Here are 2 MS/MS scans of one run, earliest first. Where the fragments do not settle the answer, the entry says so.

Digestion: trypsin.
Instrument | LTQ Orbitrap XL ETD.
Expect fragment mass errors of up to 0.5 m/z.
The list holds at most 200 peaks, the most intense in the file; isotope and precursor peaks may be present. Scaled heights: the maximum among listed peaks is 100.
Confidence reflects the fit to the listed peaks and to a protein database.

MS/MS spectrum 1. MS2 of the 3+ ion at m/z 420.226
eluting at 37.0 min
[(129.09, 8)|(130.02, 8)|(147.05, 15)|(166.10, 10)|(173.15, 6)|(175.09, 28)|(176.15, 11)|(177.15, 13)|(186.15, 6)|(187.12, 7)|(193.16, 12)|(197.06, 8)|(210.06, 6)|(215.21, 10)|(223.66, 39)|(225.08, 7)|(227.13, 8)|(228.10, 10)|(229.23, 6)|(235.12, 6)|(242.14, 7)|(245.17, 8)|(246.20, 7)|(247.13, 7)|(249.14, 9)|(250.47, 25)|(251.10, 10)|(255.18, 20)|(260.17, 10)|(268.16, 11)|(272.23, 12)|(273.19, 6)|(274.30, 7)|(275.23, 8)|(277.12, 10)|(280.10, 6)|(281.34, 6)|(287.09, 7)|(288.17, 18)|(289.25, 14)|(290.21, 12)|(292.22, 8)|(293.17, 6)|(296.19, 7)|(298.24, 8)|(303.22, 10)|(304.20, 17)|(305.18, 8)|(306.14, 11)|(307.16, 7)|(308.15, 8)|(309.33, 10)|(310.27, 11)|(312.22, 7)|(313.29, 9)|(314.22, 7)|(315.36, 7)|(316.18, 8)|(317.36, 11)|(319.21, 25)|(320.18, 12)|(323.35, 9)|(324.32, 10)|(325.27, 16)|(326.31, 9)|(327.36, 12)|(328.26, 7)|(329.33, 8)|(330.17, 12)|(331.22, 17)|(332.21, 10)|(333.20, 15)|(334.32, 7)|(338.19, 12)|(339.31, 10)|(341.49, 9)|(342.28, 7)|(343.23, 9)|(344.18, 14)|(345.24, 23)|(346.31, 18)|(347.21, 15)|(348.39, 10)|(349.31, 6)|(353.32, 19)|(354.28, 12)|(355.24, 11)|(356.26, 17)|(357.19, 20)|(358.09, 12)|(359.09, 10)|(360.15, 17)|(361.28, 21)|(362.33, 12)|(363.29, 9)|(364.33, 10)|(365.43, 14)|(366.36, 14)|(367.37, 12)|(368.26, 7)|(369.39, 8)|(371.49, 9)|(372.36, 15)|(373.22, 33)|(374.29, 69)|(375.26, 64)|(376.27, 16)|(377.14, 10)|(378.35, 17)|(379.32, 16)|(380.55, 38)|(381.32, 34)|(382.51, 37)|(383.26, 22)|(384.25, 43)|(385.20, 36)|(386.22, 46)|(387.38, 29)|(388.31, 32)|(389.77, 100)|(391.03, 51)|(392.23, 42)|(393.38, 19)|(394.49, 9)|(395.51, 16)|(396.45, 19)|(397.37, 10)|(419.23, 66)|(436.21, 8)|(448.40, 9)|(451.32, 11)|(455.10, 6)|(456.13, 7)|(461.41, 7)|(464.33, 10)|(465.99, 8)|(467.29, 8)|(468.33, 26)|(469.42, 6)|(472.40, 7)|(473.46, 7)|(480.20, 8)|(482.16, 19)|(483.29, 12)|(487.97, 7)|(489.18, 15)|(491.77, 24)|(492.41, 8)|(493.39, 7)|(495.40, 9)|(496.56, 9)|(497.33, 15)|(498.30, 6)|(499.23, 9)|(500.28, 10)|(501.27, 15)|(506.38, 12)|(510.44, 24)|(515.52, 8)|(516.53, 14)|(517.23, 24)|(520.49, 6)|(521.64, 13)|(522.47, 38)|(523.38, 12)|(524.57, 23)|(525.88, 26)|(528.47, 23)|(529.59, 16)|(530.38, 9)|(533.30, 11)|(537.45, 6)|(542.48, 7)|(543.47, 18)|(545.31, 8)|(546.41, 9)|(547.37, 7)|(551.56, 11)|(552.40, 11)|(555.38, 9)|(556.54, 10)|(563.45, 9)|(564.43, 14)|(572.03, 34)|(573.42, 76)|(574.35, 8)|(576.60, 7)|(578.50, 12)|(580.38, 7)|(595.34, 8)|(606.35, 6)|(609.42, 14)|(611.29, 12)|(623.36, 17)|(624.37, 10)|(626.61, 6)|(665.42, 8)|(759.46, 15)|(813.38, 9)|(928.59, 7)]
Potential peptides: {"DGVLVSDNAGALK": "65%"}
Fragment ions: 147.05 y1, 260.17 y2, 331.22 y3, 388.31 y4, 573.42 y6, 173.15 b2, 272.23 b3, 928.59 b10, 574.35 y6 M+1

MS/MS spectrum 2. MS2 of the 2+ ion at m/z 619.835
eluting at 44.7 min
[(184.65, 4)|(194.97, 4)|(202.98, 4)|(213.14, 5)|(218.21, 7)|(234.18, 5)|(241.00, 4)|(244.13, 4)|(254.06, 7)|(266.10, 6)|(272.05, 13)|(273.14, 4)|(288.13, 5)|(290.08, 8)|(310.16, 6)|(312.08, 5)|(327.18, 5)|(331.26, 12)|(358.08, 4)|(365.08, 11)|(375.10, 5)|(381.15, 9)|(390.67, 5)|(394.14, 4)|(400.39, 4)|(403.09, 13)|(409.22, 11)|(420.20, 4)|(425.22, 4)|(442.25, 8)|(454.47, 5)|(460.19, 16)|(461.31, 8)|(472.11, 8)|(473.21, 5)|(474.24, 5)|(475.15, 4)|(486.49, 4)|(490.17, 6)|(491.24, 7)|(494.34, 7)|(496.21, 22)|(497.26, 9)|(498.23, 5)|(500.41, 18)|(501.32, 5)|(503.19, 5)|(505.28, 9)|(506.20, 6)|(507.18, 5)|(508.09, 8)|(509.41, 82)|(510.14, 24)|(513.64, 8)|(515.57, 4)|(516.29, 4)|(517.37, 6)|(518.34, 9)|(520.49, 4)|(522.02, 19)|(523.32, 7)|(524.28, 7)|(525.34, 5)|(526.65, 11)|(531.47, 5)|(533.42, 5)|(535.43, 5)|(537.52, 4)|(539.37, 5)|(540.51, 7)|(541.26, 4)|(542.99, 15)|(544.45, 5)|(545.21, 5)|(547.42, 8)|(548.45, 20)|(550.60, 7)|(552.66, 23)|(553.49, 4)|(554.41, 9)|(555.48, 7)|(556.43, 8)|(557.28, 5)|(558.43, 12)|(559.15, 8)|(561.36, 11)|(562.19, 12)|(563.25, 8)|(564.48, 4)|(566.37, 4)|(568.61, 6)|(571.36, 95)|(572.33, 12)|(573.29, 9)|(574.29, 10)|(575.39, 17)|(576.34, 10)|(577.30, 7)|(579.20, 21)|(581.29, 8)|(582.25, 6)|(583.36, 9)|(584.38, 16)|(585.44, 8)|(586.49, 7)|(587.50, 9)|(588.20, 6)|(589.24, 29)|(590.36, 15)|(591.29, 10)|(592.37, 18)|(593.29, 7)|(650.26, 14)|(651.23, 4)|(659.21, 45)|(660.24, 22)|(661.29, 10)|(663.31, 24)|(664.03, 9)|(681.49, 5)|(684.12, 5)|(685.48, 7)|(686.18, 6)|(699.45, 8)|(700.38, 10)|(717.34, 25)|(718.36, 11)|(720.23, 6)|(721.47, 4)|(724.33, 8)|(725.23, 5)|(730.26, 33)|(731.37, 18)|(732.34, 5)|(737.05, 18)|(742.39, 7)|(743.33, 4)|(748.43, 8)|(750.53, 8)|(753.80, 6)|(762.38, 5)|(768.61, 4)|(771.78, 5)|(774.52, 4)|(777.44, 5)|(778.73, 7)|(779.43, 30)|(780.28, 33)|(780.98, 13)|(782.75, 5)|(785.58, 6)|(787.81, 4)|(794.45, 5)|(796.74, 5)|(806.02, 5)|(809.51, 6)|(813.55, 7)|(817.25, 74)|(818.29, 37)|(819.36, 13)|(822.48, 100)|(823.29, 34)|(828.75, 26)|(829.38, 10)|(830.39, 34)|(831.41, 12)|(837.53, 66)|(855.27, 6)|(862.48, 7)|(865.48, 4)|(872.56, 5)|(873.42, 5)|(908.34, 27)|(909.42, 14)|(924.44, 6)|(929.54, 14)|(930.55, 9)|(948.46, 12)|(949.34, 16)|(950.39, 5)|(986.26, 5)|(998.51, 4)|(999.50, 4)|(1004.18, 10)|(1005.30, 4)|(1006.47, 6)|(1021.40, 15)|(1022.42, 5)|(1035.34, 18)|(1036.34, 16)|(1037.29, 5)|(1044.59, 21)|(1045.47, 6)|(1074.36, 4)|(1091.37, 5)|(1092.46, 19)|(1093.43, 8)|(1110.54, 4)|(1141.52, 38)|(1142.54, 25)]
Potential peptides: {"TASAEEKVLYK": "75%"}
Fragment ions: 310.16 y2, 650.26 y5, 779.43 y6, 908.34 y7, 331.26 b4, 460.19 b5, 589.24 b6, 717.34 b7, 929.54 b9, 1092.46 b10, 505.28 y4-NH3, 442.25 b5-H2O, 700.38 b7-NH3, 651.23 y5 M+1, 718.36 b7 M+1, 909.42 y7 M+1, 930.55 b9 M+1, 1093.43 b10 M+1